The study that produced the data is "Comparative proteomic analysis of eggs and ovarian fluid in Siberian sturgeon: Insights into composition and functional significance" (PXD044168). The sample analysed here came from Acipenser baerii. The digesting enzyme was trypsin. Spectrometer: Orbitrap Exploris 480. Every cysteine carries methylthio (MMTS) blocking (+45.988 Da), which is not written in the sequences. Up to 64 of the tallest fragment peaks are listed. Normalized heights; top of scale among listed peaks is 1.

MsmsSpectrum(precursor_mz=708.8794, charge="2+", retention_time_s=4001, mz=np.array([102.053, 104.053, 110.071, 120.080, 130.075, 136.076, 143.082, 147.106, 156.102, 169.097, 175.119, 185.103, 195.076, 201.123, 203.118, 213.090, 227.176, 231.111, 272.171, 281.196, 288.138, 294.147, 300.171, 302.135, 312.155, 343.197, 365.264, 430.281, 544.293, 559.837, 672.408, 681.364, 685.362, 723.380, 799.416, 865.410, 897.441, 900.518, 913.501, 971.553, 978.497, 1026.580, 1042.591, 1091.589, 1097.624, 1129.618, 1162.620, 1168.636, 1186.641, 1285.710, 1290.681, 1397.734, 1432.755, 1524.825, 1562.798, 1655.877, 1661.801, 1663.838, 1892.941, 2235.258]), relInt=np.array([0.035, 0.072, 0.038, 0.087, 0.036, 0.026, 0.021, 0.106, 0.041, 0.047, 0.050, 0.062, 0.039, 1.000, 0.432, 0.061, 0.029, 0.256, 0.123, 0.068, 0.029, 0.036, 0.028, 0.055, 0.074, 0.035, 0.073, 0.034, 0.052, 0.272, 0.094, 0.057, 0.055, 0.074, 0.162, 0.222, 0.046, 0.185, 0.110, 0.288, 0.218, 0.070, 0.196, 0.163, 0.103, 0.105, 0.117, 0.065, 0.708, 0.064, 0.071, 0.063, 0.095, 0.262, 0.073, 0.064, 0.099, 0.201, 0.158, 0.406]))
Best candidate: MVGSAADLLEVGVR
Probability: 99%
Other possibilities: none
Mods: none; Formula: C60H105N17O20S; Calculated monoisotopic mass: 1415.7442 Da; Precursor mass error: -0.0 ppm; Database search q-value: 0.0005; Precursor neutral mass: 1415.744 Da; Specificity: one end was not made by the enzyme
Matched peaks: 104.053 imm. M, 175.119 y1+, 203.118 a2+, 288.138 b3+, 430.281 y4+, 672.408 y6+, 900.518 y8+, 971.553 y9+, 1042.591 y10+, 1129.618 y11+, 1168.636 y12-H2O+, 1186.641 y12+, 1285.710 y13+